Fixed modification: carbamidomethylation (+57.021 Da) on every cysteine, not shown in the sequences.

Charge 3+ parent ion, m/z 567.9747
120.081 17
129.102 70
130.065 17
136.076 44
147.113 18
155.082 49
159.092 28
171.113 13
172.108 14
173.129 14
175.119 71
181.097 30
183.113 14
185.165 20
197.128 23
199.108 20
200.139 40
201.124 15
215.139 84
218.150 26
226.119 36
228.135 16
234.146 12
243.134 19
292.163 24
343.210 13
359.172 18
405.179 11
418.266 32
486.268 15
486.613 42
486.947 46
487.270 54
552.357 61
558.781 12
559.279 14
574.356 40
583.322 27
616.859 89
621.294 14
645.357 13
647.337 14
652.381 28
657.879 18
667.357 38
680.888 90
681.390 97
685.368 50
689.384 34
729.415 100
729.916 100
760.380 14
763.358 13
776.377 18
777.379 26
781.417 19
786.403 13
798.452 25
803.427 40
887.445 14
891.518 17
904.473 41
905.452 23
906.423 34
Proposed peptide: KW[Oxidation]GVPTITNDGVSIAK (70%)
Fragment matches:
129.10	y1-H2O
487.27	b4
685.37	b6
904.47	y9
803.43	y8
200.14	y2-H2O
574.36	y6
667.36	b6-H2O
689.38	y7
418.27	y4
159.09	W immonium
218.15	y2
798.45	b7
781.42	b7-NH3
359.17	W[Oxidation]GV internal
147.11	y1
201.12	y2-NH3
887.45	y9-NH3
786.40	y8-NH3

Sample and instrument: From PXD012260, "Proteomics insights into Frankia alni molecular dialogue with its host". The sample was prepared from Frankia alni ACN14a. Digestion enzyme: trypsin. The measurements were made on Q Exactive.